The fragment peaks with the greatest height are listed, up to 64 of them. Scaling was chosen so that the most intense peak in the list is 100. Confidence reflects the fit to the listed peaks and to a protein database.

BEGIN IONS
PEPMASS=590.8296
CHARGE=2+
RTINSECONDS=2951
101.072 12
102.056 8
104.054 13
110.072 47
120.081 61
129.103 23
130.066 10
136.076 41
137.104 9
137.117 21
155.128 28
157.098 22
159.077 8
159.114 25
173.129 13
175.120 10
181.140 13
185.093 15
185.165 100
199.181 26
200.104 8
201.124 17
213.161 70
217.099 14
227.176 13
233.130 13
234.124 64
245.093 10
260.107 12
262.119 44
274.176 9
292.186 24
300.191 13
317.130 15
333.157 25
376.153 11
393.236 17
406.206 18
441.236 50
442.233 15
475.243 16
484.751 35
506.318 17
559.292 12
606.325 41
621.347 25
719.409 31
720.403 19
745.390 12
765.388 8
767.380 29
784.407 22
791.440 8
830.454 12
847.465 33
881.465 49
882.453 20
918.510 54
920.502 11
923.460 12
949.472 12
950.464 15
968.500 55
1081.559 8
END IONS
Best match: VLSPYDLTHK(+8) [confident]
Mass error: +5.7 ppm | Protein's organism: Homo sapiens | Precursor neutral mass: 1179.645 Da | Order not shown by the fragments: V1-L2
Annotated peaks: 185.17 (a(2)) | 213.16 (b(2)) | 968.50 (y(8)) | 441.24 (y(7)++) | 881.47 (y(7)) | 110.07 (Imm-H) | 136.08 (Imm-Y) | 484.75 (y(8)++) | 767.38 (y(6)-NH3) | 155.13 (y(1)) | 621.35 (y(5)) | 292.19 (y(2)) | 784.41 (y(6)) | 157.10 (SP-CO internal) | 137.12 (y(1)-H2O) | 506.32 (y(4)) | 201.12 (LS internal) | 393.24 (y(3)) | 185.09 (SP internal) | 173.13 (LS-CO internal) | 300.19 (b(3)) | 376.15 (PYD internal) | 274.18 (y(2)-H2O)

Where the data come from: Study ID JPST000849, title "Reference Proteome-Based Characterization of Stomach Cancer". Biological source: Homo sapiens. Recorded for this sample: strain: SNU-16; material: cells; health: stomach cancer; fraction: fraction 6. Digested with trypsin. Acquisition details: instrument Q Exactive, fragmentation HCD.